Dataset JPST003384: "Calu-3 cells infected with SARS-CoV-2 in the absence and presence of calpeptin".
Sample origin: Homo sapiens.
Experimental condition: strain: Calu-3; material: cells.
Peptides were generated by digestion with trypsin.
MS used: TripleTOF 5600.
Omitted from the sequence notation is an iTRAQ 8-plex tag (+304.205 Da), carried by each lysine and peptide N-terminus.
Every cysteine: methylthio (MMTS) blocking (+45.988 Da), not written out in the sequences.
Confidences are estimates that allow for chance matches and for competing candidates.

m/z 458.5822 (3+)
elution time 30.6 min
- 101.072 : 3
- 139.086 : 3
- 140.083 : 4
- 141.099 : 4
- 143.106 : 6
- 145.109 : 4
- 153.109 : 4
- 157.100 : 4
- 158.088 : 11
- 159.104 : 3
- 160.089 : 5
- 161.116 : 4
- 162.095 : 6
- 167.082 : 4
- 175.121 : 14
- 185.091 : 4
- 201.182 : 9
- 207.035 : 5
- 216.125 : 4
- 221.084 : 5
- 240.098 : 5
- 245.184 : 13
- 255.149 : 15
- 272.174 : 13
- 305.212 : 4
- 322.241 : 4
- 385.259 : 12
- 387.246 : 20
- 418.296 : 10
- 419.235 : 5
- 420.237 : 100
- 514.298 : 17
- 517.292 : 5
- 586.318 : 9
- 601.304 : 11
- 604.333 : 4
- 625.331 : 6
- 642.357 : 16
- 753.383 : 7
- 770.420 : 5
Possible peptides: {"DPSQQELPR": "confident, 99%"}
Modified residues: only the fixed ones
Formula: C51[13C]7H96N17[15N]O20
Calculated mass: 1372.7253 Da
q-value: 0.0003
Protein match: Fatty acid synthase (FASN, P49327)
Order not shown by the fragments: none
Explained peaks: immonium Q (101.072) | internal PS-CO (157.100) | internal PS-H2O (167.082) | y1 (175.121) | internal PS (185.091) | y2-NH3 (255.149) | y2 (272.174) | y3 (385.259) | b1 (420.237) | y4 (514.298) | b2 (517.292) | b3-H2O (586.318) | b3 (604.333) | y5-NH3 (625.331) | y5 (642.357) | y6-NH3 (753.383) | y6 (770.420)